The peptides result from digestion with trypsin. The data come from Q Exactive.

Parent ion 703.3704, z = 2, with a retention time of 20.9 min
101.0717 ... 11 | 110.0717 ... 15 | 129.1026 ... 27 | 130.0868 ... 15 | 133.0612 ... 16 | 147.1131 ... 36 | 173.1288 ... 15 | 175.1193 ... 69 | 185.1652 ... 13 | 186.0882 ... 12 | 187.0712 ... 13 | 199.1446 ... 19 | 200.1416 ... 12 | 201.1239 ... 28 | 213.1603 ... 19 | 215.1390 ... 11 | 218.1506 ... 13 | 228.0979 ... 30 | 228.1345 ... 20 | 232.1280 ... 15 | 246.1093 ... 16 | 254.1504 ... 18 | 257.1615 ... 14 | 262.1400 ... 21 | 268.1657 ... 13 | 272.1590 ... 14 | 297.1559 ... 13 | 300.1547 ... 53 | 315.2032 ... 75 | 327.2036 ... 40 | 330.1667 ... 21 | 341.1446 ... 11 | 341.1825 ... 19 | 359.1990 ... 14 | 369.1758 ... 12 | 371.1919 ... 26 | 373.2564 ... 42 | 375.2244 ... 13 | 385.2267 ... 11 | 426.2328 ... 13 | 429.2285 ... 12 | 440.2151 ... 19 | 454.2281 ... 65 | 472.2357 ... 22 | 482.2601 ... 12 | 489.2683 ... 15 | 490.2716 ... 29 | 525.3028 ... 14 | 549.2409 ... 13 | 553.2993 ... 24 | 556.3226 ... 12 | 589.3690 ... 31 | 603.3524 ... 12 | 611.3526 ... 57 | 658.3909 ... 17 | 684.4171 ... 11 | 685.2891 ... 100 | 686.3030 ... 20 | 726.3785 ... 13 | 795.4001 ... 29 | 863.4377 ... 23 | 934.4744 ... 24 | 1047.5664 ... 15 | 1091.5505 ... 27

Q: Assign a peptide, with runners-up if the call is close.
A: GSTLLAHDPAQPAK (confidence 90%)

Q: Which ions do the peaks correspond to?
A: imm. Q = 101.0717, imm. H = 110.0717, y1-H2O = 129.1026, y1-NH3 = 130.0868, y1 = 147.1131, y2-H2O = 200.1416, y2-NH3 = 201.1239, y2 = 218.1506, b3-H2O = 228.0979, b3 = 246.1093, PAQ internal = 297.1559, y3 = 315.2032, b4-H2O = 341.1825, y4-NH3 = 426.2328, b6-H2O = 525.3028, y6 = 611.3526, y7 = 726.3785, b8 = 795.4001, y8 = 863.4377, y9 = 934.4744, y10 = 1047.5664, b11 = 1091.5505

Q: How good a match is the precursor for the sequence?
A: Calculated m/z: 703.3753; error: -7.0 ppm.

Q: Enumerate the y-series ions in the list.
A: y1, y2, y3, y6, y7, y8, y9 and y10.

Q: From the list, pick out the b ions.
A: b3, b8 and b11.